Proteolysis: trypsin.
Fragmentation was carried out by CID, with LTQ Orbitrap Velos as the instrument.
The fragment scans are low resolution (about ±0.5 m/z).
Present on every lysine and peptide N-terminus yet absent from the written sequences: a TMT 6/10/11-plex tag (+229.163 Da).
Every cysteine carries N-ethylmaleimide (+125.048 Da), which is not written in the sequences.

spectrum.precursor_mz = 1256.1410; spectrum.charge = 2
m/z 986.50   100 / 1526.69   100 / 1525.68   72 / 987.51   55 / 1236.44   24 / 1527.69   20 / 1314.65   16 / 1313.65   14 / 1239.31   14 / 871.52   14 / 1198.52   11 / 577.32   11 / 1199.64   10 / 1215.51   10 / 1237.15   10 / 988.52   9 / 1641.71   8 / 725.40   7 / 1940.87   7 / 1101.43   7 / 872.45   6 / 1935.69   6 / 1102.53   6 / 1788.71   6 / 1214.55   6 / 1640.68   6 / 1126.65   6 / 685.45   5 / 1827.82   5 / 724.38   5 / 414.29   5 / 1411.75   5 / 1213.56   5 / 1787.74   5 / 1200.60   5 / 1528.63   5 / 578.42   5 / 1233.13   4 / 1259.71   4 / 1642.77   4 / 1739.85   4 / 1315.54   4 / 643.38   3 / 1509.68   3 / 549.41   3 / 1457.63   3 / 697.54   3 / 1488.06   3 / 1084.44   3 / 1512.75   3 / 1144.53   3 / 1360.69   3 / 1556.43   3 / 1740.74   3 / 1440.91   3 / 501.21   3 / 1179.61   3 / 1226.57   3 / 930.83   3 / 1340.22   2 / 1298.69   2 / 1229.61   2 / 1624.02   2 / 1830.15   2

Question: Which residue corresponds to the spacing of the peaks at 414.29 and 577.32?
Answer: Peak-to-peak difference 163.03; matches tyrosine (Y), residue mass 163.06.

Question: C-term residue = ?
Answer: R = arginine.

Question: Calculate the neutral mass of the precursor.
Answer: Evaluating 2 × (m/z − 1.00728) gives 2510.267 Da.

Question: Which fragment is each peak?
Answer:
ion	m/z
y4	501.21
y6	685.45
y10	1101.43
y11	1214.55
y12	1313.65
y14	1525.68
y16	1787.74
b2	414.29
b3	577.32
b4	724.38
b6	986.50
b8	1198.52
y10-NH3	1084.44
a3	549.41
b5 or y8	871.52
b3 isotope	578.42
b6 isotope	987.51
b8 isotope	1199.64
y16 isotope	1788.71

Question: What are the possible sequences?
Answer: LAYFFDPDVLTEGELAPNDR, 99%

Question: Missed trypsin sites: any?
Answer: There are none.

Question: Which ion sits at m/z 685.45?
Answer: The signal at m/z 685.45 is annotated y6: the last 6 residues (LAPNDR), charge 1+.

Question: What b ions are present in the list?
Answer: b2, b3, b4, b6 and b8.